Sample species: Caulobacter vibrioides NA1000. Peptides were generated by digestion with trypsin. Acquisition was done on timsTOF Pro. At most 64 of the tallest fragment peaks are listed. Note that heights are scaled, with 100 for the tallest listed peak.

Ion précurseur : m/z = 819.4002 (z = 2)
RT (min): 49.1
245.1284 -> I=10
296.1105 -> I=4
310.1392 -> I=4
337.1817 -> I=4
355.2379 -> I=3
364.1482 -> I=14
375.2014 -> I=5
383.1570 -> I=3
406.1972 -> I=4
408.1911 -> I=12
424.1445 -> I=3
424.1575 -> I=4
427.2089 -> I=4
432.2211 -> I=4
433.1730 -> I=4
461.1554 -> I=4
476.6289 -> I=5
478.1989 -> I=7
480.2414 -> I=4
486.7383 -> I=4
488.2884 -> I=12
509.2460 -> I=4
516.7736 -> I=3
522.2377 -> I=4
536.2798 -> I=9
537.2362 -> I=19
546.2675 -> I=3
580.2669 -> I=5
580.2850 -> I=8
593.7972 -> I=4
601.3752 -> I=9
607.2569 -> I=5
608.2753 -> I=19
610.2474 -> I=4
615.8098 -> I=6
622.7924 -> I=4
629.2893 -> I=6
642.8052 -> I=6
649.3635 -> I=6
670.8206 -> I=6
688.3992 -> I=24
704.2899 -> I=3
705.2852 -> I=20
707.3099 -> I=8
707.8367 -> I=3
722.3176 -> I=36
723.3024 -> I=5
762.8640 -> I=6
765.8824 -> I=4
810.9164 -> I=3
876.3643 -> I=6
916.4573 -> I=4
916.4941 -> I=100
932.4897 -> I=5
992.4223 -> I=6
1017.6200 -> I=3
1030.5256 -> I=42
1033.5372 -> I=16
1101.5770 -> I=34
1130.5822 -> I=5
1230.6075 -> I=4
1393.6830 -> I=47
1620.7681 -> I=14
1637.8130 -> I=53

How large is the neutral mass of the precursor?
1636.786 Da, found by subtracting 1.00728 from the m/z and multiplying the difference by 2.

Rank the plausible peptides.
LMYEANPMSLLAER
Assignment confidence: 99%

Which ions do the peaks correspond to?
245.13 b2; 364.15 int YEA; 375.20 y3; 408.19 b3; 488.29 y4; 509.25 a4; 537.24 b4; 601.38 y5; 608.28 b5; 615.81 y11²⁺; 688.40 y6; 705.29 b6-NH3; 722.32 b6; 762.86 y13²⁺; 916.49 y8; 1030.53 y9; 1101.58 y10; 1230.61 y11; 1393.68 y12; 1637.81 precursor

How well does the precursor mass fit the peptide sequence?
Theory gives m/z 819.4049; the error is then -5.8 ppm.

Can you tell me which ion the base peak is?
m/z 916.4941 = y8; the last 8 residues (PMSLLAER), charge 1+.